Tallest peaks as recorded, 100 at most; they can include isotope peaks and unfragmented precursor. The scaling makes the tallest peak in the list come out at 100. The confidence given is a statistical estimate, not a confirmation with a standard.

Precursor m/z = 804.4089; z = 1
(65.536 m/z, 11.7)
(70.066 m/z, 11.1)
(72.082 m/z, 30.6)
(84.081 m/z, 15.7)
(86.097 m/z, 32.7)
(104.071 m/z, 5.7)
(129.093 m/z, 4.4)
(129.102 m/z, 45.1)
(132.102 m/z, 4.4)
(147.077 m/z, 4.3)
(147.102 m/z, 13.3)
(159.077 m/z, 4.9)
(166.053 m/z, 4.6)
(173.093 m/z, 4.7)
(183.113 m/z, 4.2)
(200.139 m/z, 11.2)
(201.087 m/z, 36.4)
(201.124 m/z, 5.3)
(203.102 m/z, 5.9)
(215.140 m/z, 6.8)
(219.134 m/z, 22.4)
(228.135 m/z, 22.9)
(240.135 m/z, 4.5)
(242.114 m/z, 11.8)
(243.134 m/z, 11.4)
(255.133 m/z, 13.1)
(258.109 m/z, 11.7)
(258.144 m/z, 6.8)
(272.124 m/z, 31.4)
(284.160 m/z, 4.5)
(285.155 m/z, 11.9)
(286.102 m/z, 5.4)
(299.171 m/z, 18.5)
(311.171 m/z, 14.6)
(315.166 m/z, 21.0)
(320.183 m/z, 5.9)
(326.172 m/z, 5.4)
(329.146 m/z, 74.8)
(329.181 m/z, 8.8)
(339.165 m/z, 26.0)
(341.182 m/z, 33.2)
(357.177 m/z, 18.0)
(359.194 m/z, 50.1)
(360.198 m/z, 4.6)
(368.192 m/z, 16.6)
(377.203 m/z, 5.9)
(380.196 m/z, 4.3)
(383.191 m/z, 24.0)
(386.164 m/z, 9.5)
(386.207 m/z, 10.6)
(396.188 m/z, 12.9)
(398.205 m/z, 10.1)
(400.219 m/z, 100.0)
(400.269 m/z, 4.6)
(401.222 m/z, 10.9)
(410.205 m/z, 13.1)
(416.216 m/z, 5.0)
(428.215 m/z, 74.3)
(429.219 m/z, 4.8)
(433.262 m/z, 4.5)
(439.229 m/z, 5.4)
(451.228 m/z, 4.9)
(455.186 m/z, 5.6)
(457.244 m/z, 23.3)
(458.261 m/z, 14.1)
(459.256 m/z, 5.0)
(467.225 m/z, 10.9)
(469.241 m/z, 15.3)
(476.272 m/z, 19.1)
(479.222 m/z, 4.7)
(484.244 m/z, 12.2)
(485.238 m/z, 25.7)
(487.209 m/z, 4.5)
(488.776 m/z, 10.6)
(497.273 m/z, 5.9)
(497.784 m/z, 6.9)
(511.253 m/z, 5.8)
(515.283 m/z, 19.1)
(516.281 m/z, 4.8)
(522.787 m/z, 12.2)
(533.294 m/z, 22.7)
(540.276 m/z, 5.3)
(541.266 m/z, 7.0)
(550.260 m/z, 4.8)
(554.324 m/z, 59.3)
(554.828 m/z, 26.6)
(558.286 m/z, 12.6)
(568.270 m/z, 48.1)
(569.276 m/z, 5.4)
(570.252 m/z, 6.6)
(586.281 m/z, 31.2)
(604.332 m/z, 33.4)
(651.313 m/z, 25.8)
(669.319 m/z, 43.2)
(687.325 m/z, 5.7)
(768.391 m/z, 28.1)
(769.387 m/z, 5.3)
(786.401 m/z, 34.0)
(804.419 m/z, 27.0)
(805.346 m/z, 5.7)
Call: AEAGVGTTV
Reliability: 0.99
Calculated mass: 803.4025 Da | From protein: Probable ATP-dependent RNA helicase DHX37 (DHX37, Q8IY37) | Location: 188-196 | Taxon: Homo sapiens
Labelled peaks: 219.13 [y2+], 320.18 [y3+], 377.20 [y4+], 476.27 [y5+], 533.29 [y6+], 604.33 [y7+], 201.09 [b2+], 272.12 [b3+], 329.15 [b4+], 428.22 [b5+], 485.24 [b6+], 586.28 [b7+], 687.33 [b8+], 201.12 [y2-H2O+], 359.19 [y4-H2O+], 458.26 [y5-H2O+], 515.28 [y6-H2O+], 410.21 [b5-H2O+], 467.23 [b6-H2O+], 568.27 [b7-H2O+], 669.32 [b8-H2O+], 173.09 [a2+], 400.22 [a5+], 457.24 [a6+], 558.29 [a7+], 786.40 [precursor-H2O+], 159.08 [int. GT], 203.10 [int. TT], 228.14 [int. AGV], 240.14 [int. VGT-H2O], 258.11 [int. EAG], 258.14 [int. VGT], 285.16 [int. AGVG], 315.17 [int. GVGT], 357.18 [int. EAGV], 72.08 [imm V], 360.20 [y4-H2O+ isotope], 401.22 [a5+ isotope], 429.22 [b5+ isotope], 569.28 [b7-H2O+ isotope]

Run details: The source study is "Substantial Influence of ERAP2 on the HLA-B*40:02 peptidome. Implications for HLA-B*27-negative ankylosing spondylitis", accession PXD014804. Derived from Homo sapiens. Recorded for this sample: strain: HMy2.C1R transfected with HLA-B*40:02; material: B lymphoblastoid cells; extract: HLA class I-bound peptides (W6/32 immunoaffinity, acid elution). No protease step here; the peptides were measured undigested. Measured on Q Exactive (HCD).